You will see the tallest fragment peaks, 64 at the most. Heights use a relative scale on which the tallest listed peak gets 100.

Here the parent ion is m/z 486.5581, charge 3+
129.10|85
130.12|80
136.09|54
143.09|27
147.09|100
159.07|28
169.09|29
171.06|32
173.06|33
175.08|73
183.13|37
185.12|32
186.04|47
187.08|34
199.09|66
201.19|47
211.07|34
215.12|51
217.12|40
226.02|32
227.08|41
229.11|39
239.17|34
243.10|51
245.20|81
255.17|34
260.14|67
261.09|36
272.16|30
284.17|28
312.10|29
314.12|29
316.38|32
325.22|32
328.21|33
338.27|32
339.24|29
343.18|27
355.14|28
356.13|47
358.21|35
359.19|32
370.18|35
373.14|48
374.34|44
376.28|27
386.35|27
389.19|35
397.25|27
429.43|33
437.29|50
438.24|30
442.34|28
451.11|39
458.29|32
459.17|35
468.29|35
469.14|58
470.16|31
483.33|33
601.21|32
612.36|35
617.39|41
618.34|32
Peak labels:
147.09 → y(1)
260.14 → y(2)
373.14 → y(3)
617.39 → y(5)
186.04 → b(2)
129.10 → y(1)-H2O
169.09 → b(2)-NH3
Best hit: GKIS(+79.97)DEMEDIIK 99%
Formula: C58H101N14O25PS; Mass error: +0.3 ppm; Protein match: Gamma-glutamylcyclotransferase (Ggct, Q9D7X8); Position in protein: 170-181; Species: Mus musculus; Observed mass: 1456.652 Da; Stretches of unproven order: G1-K2, I3-M7, E8-D9

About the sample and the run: Source organism: Mus musculus. Data were collected on Orbitrap Fusion Lumos. Expect fragment mass errors of up to 0.5 m/z.